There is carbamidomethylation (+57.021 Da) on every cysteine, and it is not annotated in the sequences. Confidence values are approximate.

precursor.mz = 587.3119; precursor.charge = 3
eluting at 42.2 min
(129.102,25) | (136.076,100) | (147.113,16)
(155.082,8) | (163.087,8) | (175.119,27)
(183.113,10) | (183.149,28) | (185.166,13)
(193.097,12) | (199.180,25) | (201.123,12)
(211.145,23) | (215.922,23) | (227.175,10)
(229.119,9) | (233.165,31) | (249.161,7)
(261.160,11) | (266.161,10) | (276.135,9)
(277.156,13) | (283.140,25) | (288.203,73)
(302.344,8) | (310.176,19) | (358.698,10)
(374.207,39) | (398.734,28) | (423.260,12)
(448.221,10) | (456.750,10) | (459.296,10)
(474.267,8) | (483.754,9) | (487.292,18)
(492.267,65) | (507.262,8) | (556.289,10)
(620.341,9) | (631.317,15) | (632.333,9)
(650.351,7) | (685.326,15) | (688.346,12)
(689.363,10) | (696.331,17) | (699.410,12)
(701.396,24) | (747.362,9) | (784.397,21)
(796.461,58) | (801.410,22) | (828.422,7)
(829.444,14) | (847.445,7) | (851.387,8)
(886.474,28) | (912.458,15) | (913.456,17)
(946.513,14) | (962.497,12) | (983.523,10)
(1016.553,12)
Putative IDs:
#1 KHSMFIGYPIYLYK [high]
Elemental formula: C87H126N18O19S; Monoisotopic mass: 1758.9167 Da; Explained intensity: 32%; Backbone bonds with an ion: 8 of 13; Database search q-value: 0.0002; Species: Giardia duodenalis; Residues the ladder does not order: K1-H2, S3-I6, I10-Y11
Interpreted peaks:
129.102 → y1-H2O+
136.076 → Imm-Y
147.113 → y1+
266.161 → b2+
310.176 → y2+
374.207 → int(YPI)
398.734 → y6++
423.260 → y3+
487.292 → int(PIYL)
650.351 → int(PIYLY)
699.410 → y5+
796.461 → y6+
801.410 → b7+
1016.553 → y8+

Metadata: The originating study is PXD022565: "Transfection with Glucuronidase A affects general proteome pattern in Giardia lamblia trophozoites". organism=Giardia duodenalis assemblage B. Sample details: strain: WBC6; material: trophozoites; genotype: wild type (untransfected); medium: modified TYI-S-33. The peptides result from digestion with trypsin. Acquisition details: instrument Q Exactive HF, fragmentation HCD.